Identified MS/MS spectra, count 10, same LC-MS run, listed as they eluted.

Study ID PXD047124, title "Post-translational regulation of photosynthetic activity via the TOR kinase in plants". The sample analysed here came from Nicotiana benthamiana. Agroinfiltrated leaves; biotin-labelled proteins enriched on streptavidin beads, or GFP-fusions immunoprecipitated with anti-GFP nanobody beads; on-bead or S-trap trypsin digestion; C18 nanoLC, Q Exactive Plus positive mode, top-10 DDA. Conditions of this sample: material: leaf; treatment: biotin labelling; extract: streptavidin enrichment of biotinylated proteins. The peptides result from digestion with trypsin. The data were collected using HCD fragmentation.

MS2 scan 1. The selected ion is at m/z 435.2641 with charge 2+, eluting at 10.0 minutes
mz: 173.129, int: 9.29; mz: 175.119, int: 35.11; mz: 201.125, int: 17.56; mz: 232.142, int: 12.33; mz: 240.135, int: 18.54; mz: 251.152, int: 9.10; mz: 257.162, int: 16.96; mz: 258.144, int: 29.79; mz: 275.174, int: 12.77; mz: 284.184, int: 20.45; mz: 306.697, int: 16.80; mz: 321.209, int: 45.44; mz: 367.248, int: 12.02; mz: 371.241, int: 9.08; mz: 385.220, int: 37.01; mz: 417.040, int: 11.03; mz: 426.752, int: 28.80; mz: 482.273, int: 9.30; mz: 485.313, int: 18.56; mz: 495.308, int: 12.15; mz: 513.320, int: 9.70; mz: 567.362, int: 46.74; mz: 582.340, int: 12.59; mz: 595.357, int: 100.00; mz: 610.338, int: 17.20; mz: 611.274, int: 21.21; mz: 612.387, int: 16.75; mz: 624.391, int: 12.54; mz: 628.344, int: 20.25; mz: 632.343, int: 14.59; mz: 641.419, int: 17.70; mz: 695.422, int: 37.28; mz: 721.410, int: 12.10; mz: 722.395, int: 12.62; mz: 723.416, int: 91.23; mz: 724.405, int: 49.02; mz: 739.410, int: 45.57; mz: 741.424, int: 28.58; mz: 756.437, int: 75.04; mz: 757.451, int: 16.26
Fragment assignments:
mz,ion
201.125,a2
257.162,y2-H2O
258.144,y2-NH3
275.174,y2
321.209,y5++
367.248,int RPL
385.220,b3
426.752,prec-NH3++
482.273,b4
485.313,y4
495.308,int RPLQ
567.362,a5
595.357,b5
624.391,y5-NH3
695.422,a6
723.416,b6
739.410,y6-NH3
756.437,y6
Leading candidate: IDRPLQK
Estimated probability: 0.99

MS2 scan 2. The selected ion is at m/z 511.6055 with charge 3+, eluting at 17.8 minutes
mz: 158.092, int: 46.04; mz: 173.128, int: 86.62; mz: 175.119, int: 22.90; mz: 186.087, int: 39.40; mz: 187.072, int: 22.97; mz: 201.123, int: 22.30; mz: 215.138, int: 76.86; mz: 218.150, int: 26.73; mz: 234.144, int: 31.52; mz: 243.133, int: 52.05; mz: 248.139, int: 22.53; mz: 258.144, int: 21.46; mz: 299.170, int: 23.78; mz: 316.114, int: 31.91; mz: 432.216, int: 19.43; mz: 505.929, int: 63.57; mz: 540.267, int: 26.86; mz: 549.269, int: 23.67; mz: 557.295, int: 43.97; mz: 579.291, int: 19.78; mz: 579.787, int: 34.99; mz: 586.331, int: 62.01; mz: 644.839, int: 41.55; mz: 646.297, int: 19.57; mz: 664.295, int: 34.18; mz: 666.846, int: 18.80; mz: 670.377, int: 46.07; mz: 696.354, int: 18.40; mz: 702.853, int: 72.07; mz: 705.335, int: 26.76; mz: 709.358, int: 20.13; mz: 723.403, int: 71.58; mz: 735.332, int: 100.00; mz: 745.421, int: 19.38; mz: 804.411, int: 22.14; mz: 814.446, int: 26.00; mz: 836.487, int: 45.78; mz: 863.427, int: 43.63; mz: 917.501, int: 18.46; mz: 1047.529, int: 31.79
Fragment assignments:
mz,ion
201.123,y2-NH3
218.150,y2
316.114,int GEE
432.216,y8++
505.929,prec-NH3+++
540.267,b5-NH3
549.269,y5
557.295,b5
664.295,y6
670.377,b6
702.853,y13++
735.332,y7
863.427,y8
Leading candidate: KGEELLKADEMAAK
Estimated probability: 0.99

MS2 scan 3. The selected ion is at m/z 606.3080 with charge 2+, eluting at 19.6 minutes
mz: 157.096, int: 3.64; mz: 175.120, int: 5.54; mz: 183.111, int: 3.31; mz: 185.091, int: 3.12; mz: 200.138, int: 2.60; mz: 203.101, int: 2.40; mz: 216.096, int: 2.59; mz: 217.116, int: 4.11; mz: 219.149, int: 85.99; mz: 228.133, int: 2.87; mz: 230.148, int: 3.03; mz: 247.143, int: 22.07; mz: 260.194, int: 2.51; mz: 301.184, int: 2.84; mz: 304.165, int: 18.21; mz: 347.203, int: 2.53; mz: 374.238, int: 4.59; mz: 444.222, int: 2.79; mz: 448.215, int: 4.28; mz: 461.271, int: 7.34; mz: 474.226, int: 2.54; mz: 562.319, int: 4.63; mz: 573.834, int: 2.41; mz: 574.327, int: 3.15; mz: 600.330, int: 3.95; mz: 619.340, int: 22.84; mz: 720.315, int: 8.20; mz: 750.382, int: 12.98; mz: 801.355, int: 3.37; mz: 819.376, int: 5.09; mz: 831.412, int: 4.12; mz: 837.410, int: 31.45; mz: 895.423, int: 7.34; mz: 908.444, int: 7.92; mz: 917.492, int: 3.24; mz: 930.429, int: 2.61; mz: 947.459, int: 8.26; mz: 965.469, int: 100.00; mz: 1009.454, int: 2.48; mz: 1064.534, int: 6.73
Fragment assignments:
mz,ion
157.096,int VG
200.138,int NL-CO
216.096,int GAS
219.149,a2
228.133,int NL
247.143,b2
260.194,y2
304.165,b3
374.238,y3
444.222,b5-H2O
461.271,y4
474.226,y10-H2O++
562.319,y5
619.340,y6
750.382,y7
837.410,y8
908.444,y9
947.459,y10-H2O
965.469,y10
1064.534,y11
Leading candidate: FVGASMGTSNLK
Estimated probability: 0.99

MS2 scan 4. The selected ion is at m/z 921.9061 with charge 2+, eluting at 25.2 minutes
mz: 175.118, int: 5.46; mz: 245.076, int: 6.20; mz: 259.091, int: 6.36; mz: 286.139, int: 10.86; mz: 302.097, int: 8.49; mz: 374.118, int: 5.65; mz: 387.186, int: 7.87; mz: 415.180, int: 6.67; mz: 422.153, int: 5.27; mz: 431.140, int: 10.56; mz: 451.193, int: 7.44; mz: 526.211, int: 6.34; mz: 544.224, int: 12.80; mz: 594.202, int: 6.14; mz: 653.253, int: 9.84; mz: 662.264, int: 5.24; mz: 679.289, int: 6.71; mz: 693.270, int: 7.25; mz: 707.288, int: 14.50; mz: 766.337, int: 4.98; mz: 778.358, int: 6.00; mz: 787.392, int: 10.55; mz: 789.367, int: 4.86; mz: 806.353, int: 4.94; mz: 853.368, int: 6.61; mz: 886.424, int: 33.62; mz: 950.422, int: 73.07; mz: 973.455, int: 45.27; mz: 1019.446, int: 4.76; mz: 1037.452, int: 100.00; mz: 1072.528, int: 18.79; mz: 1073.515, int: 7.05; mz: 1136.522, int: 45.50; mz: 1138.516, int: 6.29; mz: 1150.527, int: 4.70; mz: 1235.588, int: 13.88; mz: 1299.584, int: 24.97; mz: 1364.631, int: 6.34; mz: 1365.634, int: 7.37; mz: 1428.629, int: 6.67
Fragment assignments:
mz,ion
175.118,y1
245.076,int DE
259.091,int EE
286.139,b3
302.097,int GDE
374.118,int DEE
387.186,a4
415.180,b4
422.153,int EEY
431.140,int GDEE
451.193,y3
526.211,b5-H2O
544.224,b5
653.253,y5
679.289,a6
707.288,b6
766.337,y6
778.358,a7
789.367,y7-CH4SO
806.353,b7
853.368,y7
886.424,y8-CH4SO
950.422,y8
973.455,y9-CH4SO
1019.446,y9-H2O
1037.452,y9
1072.528,y10-CH4SO
1136.522,y10
1235.588,y11-CH4SO
1299.584,y11
1364.631,y12-CH4SO
1365.634,y12-CH4SO isotope
1428.629,y12
Leading candidate: LGDEEYVSPSLSDM(ox)ER
Estimated probability: 0.99

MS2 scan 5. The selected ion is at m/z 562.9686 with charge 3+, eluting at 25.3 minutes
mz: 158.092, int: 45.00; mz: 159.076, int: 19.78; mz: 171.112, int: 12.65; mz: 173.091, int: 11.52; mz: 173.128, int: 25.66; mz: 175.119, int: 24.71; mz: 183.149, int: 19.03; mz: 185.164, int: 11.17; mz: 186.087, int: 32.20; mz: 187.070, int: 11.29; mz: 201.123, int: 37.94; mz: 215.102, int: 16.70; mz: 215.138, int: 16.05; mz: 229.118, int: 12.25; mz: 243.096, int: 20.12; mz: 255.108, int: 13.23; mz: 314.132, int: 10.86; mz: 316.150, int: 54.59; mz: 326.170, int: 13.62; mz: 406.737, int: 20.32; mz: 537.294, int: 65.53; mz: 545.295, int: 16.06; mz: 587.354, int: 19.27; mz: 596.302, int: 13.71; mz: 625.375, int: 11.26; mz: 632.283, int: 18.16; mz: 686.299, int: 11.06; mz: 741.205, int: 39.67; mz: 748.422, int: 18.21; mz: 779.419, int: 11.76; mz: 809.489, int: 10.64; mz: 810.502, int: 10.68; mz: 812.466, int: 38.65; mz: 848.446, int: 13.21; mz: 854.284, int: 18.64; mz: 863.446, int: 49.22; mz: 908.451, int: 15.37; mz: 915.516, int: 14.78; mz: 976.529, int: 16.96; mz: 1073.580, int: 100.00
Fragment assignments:
mz,ion
158.092,a2
186.087,b2
255.108,b3-H2O
316.150,int SID
326.170,int DIP
537.294,y10++
596.302,b6-H2O
748.422,y7
863.446,y8
976.529,y9
1073.580,y10
Leading candidate: NASIDIPLDSSADLKK
Estimated probability: 0.90

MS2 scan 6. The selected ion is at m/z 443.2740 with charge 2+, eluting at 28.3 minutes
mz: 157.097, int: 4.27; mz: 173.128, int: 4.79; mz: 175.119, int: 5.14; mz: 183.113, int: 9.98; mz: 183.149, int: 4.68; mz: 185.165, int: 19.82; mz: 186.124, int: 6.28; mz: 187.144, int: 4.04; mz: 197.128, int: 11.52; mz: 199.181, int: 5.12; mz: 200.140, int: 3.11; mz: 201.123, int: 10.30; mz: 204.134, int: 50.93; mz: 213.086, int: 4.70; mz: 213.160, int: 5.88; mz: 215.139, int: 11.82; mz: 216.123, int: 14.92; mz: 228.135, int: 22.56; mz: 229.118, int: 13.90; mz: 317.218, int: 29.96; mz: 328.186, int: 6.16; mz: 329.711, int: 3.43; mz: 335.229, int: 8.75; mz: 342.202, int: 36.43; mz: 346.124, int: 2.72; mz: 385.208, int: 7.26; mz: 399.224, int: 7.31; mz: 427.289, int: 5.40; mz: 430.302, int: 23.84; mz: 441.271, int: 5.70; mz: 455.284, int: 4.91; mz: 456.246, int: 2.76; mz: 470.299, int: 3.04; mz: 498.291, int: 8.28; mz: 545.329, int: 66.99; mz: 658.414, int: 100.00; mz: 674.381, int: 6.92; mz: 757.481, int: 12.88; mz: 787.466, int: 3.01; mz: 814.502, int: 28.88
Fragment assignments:
mz,ion
157.097,int GV
185.165,int VI-CO
186.124,y2-H2O
200.140,a3
201.123,int ID-CO
204.134,y2
213.160,int VI
228.135,b3
229.118,int ID
317.218,y3
328.186,int VID
329.711,y6++
342.202,int IDL
385.208,int GVID
399.224,int DLIG
430.302,y4
441.271,int VIDL
455.284,int IDLI
456.246,b5
545.329,y5
658.414,y6
757.481,y7
814.502,y8
Leading candidate: AGVIDLIGK
Estimated probability: 0.99

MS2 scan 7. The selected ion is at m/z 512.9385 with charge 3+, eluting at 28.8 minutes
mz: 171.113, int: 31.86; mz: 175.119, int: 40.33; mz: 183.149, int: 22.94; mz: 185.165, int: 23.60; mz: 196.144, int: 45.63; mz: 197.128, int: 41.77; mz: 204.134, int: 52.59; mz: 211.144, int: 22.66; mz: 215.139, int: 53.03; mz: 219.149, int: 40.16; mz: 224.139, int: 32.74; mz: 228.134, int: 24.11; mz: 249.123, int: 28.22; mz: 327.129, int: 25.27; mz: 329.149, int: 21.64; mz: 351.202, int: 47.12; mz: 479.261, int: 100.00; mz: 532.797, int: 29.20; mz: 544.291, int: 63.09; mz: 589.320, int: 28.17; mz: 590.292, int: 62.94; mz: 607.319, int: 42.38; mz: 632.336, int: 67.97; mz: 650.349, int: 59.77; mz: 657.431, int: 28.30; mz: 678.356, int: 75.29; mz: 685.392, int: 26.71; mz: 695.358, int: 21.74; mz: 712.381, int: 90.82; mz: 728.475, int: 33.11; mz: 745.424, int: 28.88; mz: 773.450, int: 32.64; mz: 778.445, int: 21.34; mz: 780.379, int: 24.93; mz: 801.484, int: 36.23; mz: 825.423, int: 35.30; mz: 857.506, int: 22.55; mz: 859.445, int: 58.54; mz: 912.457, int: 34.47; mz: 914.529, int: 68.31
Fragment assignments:
mz,ion
204.134,y2
351.202,y3
479.261,y5
544.291,b5
590.292,y6-NH3
607.319,y6
678.356,y7
695.358,b7-NH3
712.381,b7
825.423,y8
859.445,b8
Leading candidate: KLNMGPAFAQGAFGK
Estimated probability: 0.99

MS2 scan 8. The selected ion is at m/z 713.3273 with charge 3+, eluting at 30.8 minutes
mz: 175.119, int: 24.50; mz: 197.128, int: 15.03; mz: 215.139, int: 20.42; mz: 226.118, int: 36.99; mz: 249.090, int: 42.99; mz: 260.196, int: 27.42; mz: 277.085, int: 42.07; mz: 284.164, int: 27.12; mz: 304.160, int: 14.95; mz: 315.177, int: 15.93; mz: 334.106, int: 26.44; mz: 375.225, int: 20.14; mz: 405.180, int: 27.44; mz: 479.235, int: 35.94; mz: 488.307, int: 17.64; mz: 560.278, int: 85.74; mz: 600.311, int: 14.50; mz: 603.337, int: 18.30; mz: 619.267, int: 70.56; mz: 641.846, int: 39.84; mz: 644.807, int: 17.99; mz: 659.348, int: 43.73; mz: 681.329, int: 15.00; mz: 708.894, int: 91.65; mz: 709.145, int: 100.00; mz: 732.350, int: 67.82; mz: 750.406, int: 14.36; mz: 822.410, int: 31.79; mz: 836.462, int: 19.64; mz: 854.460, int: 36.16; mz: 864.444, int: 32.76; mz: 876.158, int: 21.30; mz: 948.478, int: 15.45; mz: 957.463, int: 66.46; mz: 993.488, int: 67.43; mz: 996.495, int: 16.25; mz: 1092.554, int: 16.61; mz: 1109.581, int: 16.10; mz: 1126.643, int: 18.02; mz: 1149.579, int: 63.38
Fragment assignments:
mz,ion
175.119,y1
215.139,a2
304.160,y2
479.235,y8++
619.267,y5
732.350,y6
957.463,y8
Leading candidate: ELEQQEYFNPQIADEER
Estimated probability: 0.90

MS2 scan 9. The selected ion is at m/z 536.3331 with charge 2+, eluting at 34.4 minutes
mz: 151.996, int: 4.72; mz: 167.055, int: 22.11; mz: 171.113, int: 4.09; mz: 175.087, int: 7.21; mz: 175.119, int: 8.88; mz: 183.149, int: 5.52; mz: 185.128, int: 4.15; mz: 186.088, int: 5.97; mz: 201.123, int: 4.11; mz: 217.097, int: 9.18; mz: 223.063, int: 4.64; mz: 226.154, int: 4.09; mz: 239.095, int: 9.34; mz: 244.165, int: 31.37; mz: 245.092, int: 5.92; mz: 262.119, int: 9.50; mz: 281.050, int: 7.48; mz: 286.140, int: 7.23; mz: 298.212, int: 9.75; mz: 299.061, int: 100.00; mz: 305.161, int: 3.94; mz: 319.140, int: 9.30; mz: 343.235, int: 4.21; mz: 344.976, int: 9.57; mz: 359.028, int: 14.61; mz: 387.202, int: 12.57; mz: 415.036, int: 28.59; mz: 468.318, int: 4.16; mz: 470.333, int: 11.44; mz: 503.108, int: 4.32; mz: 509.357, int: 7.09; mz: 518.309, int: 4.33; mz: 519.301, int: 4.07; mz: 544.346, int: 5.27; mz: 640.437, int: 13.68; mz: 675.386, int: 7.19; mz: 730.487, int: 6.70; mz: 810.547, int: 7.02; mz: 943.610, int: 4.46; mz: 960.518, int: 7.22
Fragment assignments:
mz,ion
226.154,y2-H2O
244.165,y2
245.092,b2-NH3
262.119,b2
319.140,b3
343.235,y3
640.437,y6
810.547,y8
Leading candidate: FNGIAILVPK
Estimated probability: 0.99
Probably co-isolated: LGDIMGILNK/2 at m/z 537.31, with b2 171.113, b3 286.140, y5 544.346, y6 675.386, y9 960.518

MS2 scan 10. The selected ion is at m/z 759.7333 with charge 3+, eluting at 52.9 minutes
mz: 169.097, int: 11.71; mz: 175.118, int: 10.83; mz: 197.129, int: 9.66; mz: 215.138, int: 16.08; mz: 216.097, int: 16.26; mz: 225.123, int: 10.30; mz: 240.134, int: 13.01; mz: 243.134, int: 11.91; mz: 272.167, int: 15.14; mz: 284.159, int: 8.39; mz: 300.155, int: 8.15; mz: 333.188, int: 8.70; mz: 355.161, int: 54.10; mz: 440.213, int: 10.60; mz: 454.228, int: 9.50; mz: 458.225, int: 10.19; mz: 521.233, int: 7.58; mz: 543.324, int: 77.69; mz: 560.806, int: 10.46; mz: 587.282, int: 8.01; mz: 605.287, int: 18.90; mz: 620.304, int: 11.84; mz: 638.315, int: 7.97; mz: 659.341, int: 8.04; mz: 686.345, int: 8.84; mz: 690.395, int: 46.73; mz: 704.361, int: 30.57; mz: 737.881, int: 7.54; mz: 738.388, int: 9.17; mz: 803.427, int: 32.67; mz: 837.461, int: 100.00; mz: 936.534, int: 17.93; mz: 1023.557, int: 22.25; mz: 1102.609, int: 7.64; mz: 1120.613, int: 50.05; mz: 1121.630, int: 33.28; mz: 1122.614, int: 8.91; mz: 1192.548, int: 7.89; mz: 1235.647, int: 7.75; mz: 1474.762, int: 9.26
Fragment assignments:
mz,ion
169.097,int PA
175.118,y1
197.129,int VP
215.138,int LE-CO
216.097,b3
225.123,int LE-H2O
240.134,int PAA
243.134,int LE
272.167,y5++
284.159,int PSV
333.188,y3
355.161,int PAAD
440.213,b5-H2O
458.225,b5
543.324,y5
560.806,y10++
587.282,b6-H2O
605.287,b6
686.345,b7-H2O
690.395,y6
704.361,b7
737.881,y14++
738.388,y14++ isotope
803.427,b8
837.461,y7
936.534,y8
1023.557,y9
1102.609,y10-H2O
1120.613,y10
1235.647,y11
1474.762,y14
Leading candidate: SGALEFVVPAADPSVFFPISAR
Estimated probability: 0.99